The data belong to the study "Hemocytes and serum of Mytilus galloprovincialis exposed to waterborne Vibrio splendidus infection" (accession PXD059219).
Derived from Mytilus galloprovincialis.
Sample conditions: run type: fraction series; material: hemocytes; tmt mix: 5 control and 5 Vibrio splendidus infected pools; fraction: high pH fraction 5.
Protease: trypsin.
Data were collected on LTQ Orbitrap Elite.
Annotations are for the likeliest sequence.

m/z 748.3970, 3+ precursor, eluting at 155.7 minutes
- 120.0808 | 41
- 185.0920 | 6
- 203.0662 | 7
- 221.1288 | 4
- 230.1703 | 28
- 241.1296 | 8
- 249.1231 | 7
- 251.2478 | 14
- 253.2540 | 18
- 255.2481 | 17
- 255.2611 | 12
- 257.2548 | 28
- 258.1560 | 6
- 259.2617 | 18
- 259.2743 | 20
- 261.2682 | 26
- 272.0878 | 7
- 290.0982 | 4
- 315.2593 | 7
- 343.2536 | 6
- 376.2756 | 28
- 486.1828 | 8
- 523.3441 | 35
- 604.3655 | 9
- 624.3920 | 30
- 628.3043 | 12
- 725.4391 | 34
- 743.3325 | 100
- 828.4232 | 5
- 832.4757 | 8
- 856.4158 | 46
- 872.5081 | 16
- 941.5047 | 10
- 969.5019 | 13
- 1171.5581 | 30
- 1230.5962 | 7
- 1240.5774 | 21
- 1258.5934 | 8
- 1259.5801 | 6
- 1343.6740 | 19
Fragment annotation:
376.28 y1
523.34 y2
624.39 y3
725.44 y4
872.51 y5
258.16 b2
628.30 b6
743.33 b7
856.42 b8
969.50 b9
1171.56 b11
1258.59 b12
241.13 b2-NH3
1240.58 b12-H2O
828.42 a8
941.50 a9
1230.60 a12
185.09 PS internal
203.07 SD internal
221.13 FT-CO internal
249.12 FT internal
272.09 SDS-H2O internal
290.10 SDS internal
486.18 PSADD internal
120.08 Imm-F
230.17 intact tag
Call: TRPSADDILSDSLFTTFK(tmt)
Posterior probability: 99%
Not ruled out: none
Modified residues: a TMT 6/10/11-plex tag on K18; Elemental formula: C97[13C]4H160N23[15N]O33; Calculated mass: 2242.1684 Da; Matched intensity: 72%; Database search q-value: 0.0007; Source protein: non-specific serine/threonine protein kinase (MGAL_10B009719, A0A8B6DTD9); Species: Mytilus galloprovincialis; Observed mass: 2242.169 Da; Stretches of unproven order: T1-R2, P3-D6, S10-D11